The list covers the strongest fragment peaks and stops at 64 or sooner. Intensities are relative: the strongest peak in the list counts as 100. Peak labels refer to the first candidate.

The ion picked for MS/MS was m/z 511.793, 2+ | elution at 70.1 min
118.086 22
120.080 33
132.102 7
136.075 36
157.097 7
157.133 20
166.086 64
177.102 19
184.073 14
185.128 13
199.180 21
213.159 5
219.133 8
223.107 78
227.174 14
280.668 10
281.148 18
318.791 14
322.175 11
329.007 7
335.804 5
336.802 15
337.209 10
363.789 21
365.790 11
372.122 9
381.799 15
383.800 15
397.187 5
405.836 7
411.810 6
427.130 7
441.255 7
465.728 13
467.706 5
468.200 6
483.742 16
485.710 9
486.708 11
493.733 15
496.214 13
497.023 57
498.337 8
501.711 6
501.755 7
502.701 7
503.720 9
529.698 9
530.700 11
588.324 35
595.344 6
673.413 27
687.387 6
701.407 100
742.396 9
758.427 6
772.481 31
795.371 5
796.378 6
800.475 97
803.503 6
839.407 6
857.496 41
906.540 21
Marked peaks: y_1 +F 166.086; y_2 +G 223.107; y_3 +V 322.175; b_4 441.255; b_5 +F 588.324; b_6 +I 701.407; b_7 +V 800.475; b_8 +G 857.496; a_6 673.413; a_7 772.481; internal-VG 157.097; internal-IV 213.159; F immonium 120.080
Shortlist: {"GRNIFIVGF": "firm, 99%"}
Molecular formula: C49H75N13O11
Monoisotopic mass: 1021.5709 Da
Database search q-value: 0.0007
Stretches of unproven order: G1-I4

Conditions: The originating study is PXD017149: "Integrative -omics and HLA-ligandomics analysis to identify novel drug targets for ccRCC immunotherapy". Organism: Homo sapiens. Conditions of this sample: material: tumor tissue; clinical group: clear cell renal cell carcinoma; extract: HLA class I peptides (W6/32 immunoprecipitation). These peptides were analyzed without prior protease digestion. The peptide ions were fragmented by HCD; the mass spectrometer was LTQ Orbitrap.